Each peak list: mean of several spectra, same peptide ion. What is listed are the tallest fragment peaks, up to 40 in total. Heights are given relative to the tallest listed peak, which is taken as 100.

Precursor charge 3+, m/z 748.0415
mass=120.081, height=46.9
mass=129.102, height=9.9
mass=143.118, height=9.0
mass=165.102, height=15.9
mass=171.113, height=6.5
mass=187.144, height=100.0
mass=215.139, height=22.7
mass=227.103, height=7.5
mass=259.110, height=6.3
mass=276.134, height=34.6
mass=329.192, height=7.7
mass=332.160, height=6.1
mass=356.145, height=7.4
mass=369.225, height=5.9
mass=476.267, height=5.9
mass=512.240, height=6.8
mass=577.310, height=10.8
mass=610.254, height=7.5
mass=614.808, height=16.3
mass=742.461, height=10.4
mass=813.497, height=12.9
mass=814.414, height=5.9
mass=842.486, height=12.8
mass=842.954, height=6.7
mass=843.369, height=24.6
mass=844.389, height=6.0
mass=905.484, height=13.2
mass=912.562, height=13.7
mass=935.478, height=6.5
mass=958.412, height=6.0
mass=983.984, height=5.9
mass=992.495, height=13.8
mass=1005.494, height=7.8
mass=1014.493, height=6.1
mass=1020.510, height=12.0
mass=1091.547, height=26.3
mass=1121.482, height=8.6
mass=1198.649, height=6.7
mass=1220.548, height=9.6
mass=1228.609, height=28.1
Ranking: {"TLNDAVE[Carboxy]VKHADNTLTFGPR": "strong"}
Modified residues: carboxylation on E7; Chemical formula: C96H152N28O34; Theoretical neutral mass: 2241.1026 Da; Bond coverage: 8 of 19
Assigned peaks: a(2) at 187.14 | imm(F) at 120.08 | y(11) at 1228.61 | y(10) at 1091.55 | b(2) at 215.14 | y(11)^2 at 614.81 | y(3)^2 at 165.10 | y(8) at 905.48 | y(9) at 1020.51 | y(5) at 577.31 | int(AV-28) at 143.12 | y(18)-18^2 at 1005.49 | int(AV) at 171.11 | y(4) at 476.27

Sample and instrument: Organism: Escherichia coli. The peptide ions were fragmented by HCD.